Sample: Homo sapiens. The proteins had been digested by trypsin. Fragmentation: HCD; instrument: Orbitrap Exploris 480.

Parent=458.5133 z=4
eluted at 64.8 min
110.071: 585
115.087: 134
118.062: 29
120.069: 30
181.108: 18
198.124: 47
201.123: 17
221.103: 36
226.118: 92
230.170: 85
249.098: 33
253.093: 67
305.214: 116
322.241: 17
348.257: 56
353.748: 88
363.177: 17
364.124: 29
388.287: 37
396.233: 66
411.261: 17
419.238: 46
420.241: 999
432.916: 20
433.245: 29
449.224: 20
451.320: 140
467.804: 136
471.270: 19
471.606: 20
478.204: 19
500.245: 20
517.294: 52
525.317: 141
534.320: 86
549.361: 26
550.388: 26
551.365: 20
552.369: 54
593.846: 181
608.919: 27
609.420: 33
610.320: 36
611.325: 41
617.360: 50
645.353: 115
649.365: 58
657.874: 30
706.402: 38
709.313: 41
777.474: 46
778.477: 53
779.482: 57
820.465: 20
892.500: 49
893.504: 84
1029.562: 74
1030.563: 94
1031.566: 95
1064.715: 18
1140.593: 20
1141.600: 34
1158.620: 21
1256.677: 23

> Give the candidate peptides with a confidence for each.
[TMTpro]-DPQHDLDRVK[TMTpro] - 99%

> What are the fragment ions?
420.241 = b1, 110.071 = H immonium, 593.846 = y7^2, 525.317 = y6^2, 451.320 = y1, 467.804 = y5^2, 305.214 = cleaved tag, 645.353 = b3, 226.118 = int PQ, 353.748 = y3^2, 253.093 = int HD, 396.233 = y7^3, 649.365 = y8-NH3^2, 517.294 = b2, 617.360 = a3, 198.124 = int PQ-CO, 706.402 = y9^2, 657.874 = y8^2, 550.388 = y2, 500.245 = int DLDR, 449.224 = b5^2, 471.606 = y9^3 13C, 478.204 = int PQHD, 471.270 = y9^3, 411.261 = y4^2, 363.177 = int PQH